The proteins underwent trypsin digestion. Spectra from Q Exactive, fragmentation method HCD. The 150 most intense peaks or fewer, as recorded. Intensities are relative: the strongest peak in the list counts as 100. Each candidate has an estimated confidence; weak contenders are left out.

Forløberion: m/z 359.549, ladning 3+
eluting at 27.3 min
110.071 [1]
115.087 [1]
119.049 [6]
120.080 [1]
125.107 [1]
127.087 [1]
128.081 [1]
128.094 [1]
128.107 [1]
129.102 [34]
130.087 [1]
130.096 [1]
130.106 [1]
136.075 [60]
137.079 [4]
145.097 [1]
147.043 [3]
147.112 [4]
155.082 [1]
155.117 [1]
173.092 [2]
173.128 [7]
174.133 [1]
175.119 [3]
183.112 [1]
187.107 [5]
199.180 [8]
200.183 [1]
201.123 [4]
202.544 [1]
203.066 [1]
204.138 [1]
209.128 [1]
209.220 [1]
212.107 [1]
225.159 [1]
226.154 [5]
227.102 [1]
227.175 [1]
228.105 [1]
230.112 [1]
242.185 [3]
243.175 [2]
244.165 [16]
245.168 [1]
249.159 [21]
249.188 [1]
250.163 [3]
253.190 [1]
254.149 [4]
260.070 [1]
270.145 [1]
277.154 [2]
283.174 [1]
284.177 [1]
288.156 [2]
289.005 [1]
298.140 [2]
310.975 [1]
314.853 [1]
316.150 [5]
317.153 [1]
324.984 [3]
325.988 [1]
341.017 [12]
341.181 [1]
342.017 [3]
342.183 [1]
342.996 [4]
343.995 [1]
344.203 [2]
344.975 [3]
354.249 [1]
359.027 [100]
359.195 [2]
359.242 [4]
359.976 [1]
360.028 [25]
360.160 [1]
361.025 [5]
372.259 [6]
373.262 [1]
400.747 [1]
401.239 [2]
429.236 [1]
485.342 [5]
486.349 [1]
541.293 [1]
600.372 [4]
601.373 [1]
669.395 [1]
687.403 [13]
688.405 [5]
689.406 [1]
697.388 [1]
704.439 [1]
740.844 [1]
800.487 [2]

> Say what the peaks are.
{"147.112": "y1 +K", "244.165": "y2 +P", "372.259": "y3 +K", "485.342": "y4 +I", "243.175": "y4(2+)", "600.372": "y5 +D", "687.403": "y6 +S", "344.203": "y6(2+)", "800.487": "y7 +L", "400.747": "y7(2+)", "277.154": "b2 +YI", "129.102": "y1-H2O", "130.087": "y1-NH3", "226.154": "y2-H2O", "354.249": "y3-H2O", "669.395": "y6-H2O", "249.159": "a2", "173.128": "internal-LS-CO", "183.112": "internal-LS-H2O", "199.180": "internal-IL-CO", "201.123": "internal-LS", "203.066": "internal-SD", "227.175": "internal-IL", "242.185": "internal-IK", "298.140": "internal-LSD-H2O", "316.150": "internal-LSD", "429.236": "internal-ILSD", "136.075": "imm(Y)", "130.106": "y1-H2O isotope", "137.079": "imm(Y) isotope", "174.133": "internal-LS-CO isotope", "200.183": "internal-IL-CO isotope", "245.168": "y2 isotope", "250.163": "a2 isotope", "317.153": "internal-LSD isotope", "373.262": "y3 isotope", "486.349": "y4 isotope", "601.373": "y5 isotope", "688.405": "y6 isotope", "689.406": "y6 2nd isotope"}

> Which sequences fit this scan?
1) YILSDIKPK	99%